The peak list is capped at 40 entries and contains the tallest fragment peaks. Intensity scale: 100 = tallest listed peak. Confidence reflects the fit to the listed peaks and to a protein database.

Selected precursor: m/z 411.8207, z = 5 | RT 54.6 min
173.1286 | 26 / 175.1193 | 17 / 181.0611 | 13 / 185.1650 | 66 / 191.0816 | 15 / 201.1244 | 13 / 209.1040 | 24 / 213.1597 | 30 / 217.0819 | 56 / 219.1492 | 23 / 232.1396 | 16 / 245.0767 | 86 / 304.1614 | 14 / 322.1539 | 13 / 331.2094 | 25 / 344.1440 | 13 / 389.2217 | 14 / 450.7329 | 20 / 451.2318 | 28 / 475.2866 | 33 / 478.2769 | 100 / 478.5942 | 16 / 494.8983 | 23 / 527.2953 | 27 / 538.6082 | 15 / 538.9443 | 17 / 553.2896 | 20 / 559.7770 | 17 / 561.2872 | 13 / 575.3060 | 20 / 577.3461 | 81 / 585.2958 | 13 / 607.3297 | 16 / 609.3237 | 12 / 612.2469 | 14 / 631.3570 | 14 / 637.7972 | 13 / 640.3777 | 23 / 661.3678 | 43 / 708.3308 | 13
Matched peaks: 527.2953 = y5, 640.3777 = y6 +L, 389.2217 = y7(2+) +H, 607.3297 = y11(2+), 538.6082 = y16(3+), 213.1597 = b2 +VI, 201.1244 = y2-NH3, 185.1650 = a2, 538.9443 = y16(3+) iso1
Match: VIAGTGGNATHEAVHLTAHAK - strong
Modifications: none
Error: +0.7 ppm
Matched intensity: 21%
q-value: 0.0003
Order not fixed by the main ion series: V1-I2, A3-T5, G6-T10, H11-V14, T17-K21

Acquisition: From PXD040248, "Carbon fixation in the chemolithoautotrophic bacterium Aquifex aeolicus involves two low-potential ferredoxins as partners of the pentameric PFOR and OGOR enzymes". The specimen is from Aquifex aeolicus. Experimental condition: strain: VF5; material: cells; medium: SME mineral medium with thiosulfate under H2/CO2; time: late exponential phase; extract: total protein extract (5% SDS), S-Trap digestion. The protein sample was treated with trypsin for digestion. Fragmentation by HCD; spectra measured on Q Exactive.